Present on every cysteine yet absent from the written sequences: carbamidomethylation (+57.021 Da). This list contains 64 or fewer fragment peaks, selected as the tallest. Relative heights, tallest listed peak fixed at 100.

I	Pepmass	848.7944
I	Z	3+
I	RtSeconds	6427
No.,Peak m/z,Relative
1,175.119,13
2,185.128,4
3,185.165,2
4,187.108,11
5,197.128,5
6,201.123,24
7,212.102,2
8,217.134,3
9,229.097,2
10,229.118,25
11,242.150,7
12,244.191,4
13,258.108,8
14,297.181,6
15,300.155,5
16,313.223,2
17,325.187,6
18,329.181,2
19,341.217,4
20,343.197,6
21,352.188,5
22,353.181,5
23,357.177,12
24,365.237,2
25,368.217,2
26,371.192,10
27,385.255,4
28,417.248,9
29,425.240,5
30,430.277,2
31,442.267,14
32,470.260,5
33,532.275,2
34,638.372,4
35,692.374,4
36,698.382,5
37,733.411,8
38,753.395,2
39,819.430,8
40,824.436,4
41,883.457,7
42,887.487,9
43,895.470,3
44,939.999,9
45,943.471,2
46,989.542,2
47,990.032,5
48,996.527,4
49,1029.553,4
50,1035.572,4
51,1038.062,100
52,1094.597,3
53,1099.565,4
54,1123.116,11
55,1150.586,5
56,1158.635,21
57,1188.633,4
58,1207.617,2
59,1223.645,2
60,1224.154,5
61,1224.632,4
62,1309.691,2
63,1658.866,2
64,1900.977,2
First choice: VEAGLPVLQGDRPLPDILEDLER
Reliability: very high, 99%
Intensity explained: 72%
Cleavages seen: 15 of 22
From protein: Sigma-54 dependent DNA-binding response regulator SasR (sasR, Q1DCW9)
Location: 408-430
Observed mass: 2543.361 Da
Stretches of unproven order: V1-E2, G10-D11, P13-L14, P15-D16, I17-E19, L21-E22
Ion assignments:
175.119  y1+
417.248  y3+
532.275  y4+
887.487  y7+
1099.565  y9+
1309.691  y11+
733.411  y12++
819.430  y14++
883.457  y15++
939.999  y16++
989.542  y17++
1038.062  y18++
1094.597  y19++
1123.116  y20++
1158.635  y21++
229.118  b2+
300.155  b3+
357.177  b4+
470.260  b5+
1029.553  y18-NH3++
201.123  a2+
329.181  a4+
442.267  a5+
197.128  int(PV)
242.150  int(LQ)
258.108  int(EAG)
341.217  int(VLQ)
371.192  int(EAGL)

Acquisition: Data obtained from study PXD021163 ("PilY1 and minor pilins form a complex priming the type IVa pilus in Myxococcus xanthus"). Sample from Myxococcus xanthus DK 1622. Sample conditions: strain: DK1622 derivative. The digest was prepared with trypsin. Data were collected on Q Exactive.